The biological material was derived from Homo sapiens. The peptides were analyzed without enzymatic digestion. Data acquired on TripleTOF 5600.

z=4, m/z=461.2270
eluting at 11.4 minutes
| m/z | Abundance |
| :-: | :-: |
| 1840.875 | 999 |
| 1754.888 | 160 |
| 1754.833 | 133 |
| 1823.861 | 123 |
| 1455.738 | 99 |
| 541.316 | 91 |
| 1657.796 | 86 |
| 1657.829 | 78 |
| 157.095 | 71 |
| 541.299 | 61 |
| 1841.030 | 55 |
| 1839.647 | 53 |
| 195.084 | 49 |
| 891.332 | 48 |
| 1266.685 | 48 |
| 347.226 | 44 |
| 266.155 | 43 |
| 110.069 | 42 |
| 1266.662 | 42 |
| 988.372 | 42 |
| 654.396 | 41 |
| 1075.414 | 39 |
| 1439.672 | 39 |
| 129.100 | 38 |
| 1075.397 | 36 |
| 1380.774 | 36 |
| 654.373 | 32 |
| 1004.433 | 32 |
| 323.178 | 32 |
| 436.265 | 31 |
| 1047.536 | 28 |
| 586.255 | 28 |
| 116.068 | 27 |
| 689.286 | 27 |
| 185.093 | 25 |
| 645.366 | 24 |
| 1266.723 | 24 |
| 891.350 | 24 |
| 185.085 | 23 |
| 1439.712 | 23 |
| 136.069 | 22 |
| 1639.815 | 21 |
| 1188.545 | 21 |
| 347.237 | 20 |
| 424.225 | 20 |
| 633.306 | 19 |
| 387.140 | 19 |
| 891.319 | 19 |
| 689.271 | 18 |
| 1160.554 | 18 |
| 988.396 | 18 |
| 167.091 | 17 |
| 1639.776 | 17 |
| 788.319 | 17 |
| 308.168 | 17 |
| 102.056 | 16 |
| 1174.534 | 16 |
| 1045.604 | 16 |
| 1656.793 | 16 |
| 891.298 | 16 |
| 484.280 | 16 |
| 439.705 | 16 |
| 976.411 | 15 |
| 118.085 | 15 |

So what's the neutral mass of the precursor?
Subtract 1.00728 from the m/z and multiply the result by 4: 1840.879 Da.

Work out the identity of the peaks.
118.09 is y_1 | 347.23 is y_3 | 484.28 is y_4 | 541.32 is y_5 | 654.40 is y_6 | 1455.74 is y_13 | 1657.80 is y_15 | 1754.83 is y_16 | 185.09 is b_2 | 387.14 is b_4 | 1075.41 is b_10 | 1639.78 is y_15-H2O | 586.26 is b_11-NH3++ | 157.10 is a_2 | 308.17 is internal LGH | 323.18 is internal GHK | 424.23 is internal GHKT | 436.27 is internal LGHK | 102.06 is imm(E) | 110.07 is imm(H)

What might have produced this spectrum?
SPSDERGNECLLGHKTV
Conf.: confident, 99%
Other possibilities: nothing close

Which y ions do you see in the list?
y1, y3, y4, y5, y6, y13, y15 and y16.